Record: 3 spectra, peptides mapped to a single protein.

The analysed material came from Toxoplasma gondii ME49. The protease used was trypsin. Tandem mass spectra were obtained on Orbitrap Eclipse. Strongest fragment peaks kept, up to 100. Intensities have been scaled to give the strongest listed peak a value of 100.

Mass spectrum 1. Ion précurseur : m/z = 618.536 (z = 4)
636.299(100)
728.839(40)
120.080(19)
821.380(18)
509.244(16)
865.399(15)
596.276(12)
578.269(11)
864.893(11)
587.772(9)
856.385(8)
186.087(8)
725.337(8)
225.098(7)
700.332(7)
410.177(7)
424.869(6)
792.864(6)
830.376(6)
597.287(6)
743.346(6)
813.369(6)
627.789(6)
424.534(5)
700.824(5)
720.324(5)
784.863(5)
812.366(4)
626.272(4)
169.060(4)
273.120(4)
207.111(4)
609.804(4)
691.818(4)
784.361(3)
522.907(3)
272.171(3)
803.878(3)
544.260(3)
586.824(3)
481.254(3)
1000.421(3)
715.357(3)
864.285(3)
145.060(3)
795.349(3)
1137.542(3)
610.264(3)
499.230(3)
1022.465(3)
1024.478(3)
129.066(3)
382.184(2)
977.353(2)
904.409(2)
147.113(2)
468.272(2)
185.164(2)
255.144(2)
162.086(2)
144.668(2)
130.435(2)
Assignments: 272.17 y2 +PR, 544.26 y9^2, 587.77 y10^2 +S, 636.30 y11^2 +P, 424.53 y11^3, 700.33 y12^2 +Q, 728.84 y13^2 +G, 792.86 y14^2 +Q, 821.38 y15^2 +G, 864.89 y16^2 +S, 225.10 b2 +SH, 410.18 b5 +GGA, 509.24 b6 +V, 596.28 b7 +S, 743.35 b8 +F, 830.38 b9 +S, 255.14 y2-NH3, 468.27 y4-NH3, 627.79 y11-NH3^2, 691.82 y12-NH3^2, 720.32 y13-NH3^2, 784.36 y14-NH3^2, 856.39 y16-NH3^2, 1022.47 y19-H2O^2, 578.27 b7-H2O, 725.34 b8-H2O, 812.37 b9-H2O, 499.23 b11-H2O^2, 382.18 a5, 481.25 a6, 129.07 GA internal, 145.06 SG internal, 186.09 GQ internal, 273.12 SGQ internal, 120.08 immonium F, 424.87 y11^3 13C, 784.86 y14-NH3^2 13C, 865.40 y16^2 13C
Proposed sequence: SHGGAVSFSGQGQPSAC(cam)ENQGRPR
Estimated confidence: 0.99

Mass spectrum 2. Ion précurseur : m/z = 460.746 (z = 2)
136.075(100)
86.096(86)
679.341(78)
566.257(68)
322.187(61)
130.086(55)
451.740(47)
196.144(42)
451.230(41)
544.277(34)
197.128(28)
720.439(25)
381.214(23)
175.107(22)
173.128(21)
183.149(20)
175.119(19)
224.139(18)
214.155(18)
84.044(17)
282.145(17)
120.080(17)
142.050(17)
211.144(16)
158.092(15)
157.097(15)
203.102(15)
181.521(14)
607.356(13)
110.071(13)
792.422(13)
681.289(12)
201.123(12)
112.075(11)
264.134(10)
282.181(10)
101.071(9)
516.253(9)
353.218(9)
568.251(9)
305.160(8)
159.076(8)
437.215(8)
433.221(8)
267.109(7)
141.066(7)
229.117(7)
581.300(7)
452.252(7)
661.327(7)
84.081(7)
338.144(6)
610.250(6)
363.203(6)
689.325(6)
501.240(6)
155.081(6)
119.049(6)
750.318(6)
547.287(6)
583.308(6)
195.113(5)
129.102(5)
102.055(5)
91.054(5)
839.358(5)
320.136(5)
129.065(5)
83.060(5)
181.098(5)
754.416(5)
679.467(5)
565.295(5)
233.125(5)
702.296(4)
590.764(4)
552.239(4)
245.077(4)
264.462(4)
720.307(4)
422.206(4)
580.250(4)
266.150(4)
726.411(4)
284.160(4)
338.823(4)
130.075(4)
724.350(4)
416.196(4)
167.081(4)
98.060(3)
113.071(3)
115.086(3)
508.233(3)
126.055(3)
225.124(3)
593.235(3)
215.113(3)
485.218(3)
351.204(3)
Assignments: 175.12 y1 +R, 322.19 y2 +F, 451.23 y3 +E, 566.26 y4 +D, 679.34 y5 +L, 792.42 y6 +L, 158.09 y1-NH3, 305.16 y2-NH3, 433.22 y3-H2O, 661.33 y5-H2O, 224.14 b2-H2O, 225.12 b2-NH3, 452.25 b4-H2O, 101.07 a1, 214.16 a2, 451.74 precursor-H2O^2, 84.04 immonium E-H2O, 86.10 immonium L/I, 102.06 immonium E, 120.08 immonium F
Proposed sequence: QLLDEFR
Estimated confidence: 0.99

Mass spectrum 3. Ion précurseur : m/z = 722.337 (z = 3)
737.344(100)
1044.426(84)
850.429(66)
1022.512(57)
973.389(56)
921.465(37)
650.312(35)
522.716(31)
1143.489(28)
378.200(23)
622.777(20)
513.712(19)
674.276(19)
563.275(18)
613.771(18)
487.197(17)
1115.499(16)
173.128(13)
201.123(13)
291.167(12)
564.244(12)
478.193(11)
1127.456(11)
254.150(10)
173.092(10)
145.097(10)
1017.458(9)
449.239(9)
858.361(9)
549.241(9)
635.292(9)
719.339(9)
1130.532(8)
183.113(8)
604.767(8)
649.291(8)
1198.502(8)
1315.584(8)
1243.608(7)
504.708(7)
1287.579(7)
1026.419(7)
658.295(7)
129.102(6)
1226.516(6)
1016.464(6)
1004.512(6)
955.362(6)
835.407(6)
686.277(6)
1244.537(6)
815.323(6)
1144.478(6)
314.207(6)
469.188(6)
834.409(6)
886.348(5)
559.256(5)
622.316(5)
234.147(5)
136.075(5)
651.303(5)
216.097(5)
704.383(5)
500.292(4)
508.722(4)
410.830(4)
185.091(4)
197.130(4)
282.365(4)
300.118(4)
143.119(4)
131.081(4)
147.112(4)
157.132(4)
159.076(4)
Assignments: 147.11 y1 +K, 234.15 y2 +S, 291.17 y3 +G, 378.20 y4 +S, 449.24 y5 +A, 563.28 y6 +N, 650.31 y7 +S, 737.34 y8 +S, 850.43 y9 +L, 921.47 y10 +A, 1022.51 y11 +T, 159.08 b2 +GT, 674.28 b6, 858.36 b8 +PS, 973.39 b9 +D, 487.20 b9^2, 1044.43 b10 +A, 522.72 b10^2, 1143.49 b11 +V, 1244.54 b12 +T, 622.78 b12^2, 1315.58 b13 +A, 658.30 b13^2, 129.10 y1-H2O, 719.34 y8-H2O, 1004.51 y11-H2O, 478.19 b9-H2O^2, 1026.42 b10-H2O, 513.71 b10-H2O^2, 613.77 b12-H2O^2, 649.29 b13-H2O^2, 131.08 a2, 1115.50 a11, 1287.58 a13, 145.10 TA-CO internal, 173.09 TA internal, 173.13 VT-CO internal, 183.11 VT-H2O internal, 185.09 PS internal, 201.12 VT internal, 216.10 ASG internal, 300.12 DPS internal
Proposed sequence: GTEDRDPSDAVTALSSNASGSK
Estimated confidence: 0.99

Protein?
Zinc finger (CCCH type) motif-containing protein (TGME49_218300, S8G8U4).

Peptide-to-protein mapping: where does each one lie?
GTEDRDPSDAVTALSSNASGSK (221-242), QLLDEFR (576-582), SHGGAVSFSGQGQPSACENQGRPR (607-630).

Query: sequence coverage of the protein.
Of 1199 residues, they cover 53 (4%).